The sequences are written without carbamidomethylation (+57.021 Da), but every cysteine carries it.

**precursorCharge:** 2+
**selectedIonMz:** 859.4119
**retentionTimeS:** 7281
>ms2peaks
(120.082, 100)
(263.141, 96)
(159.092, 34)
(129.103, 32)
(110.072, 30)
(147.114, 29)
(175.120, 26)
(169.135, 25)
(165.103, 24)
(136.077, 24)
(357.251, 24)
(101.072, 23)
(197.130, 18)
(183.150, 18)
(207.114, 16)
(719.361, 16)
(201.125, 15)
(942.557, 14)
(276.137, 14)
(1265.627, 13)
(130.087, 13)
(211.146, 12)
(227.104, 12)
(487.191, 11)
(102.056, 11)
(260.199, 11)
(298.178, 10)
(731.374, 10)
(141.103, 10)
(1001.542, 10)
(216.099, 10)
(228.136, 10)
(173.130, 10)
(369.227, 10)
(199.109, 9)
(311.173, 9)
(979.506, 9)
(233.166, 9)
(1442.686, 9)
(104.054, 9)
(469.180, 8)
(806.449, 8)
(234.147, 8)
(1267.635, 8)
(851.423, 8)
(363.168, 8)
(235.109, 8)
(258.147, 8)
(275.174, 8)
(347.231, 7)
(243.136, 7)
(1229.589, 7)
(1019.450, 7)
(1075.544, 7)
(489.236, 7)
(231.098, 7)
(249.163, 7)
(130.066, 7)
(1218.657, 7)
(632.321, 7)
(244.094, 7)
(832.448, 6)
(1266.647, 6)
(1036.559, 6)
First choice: FQSDNFFISELDQK, probability 99%
Mods: none
Theoretical neutral mass: 1716.7995 Da
Explained intensity: 30%
Bond coverage: 8 of 13
Protein match: ATP-dependent RNA helicase SUV3, mitochondrial (SUV3, Q59TB2)
Protein positions: 554-567
Observed mass: 1716.809 Da
Fragment annotation:
- y1, 147.11
- y2, 275.17
- y5, 632.32
- y6, 719.36
- y7, 832.45
- y8, 979.51
- y12, 1442.69
- b2, 276.14
- b3, 363.17
- y1-H2O, 129.10
- y1-NH3, 130.09
- y2-NH3, 258.15
- Imm-Q, 101.07
- Imm-E, 102.06
- Imm-F, 120.08
Apparently also in the isolation window: VGTPVNDMVTNMILSK (2+), giving y2 234.15, y3 347.23, y7 806.45, y9 1036.56, y11 1265.63

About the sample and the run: The sample originates from Candida albicans. Conditions of this sample: material: isolated mitochondria; extract: FASP trypsin digest. Enzymatic digestion was performed using trypsin. These are HCD spectra acquired on LTQ Orbitrap Elite.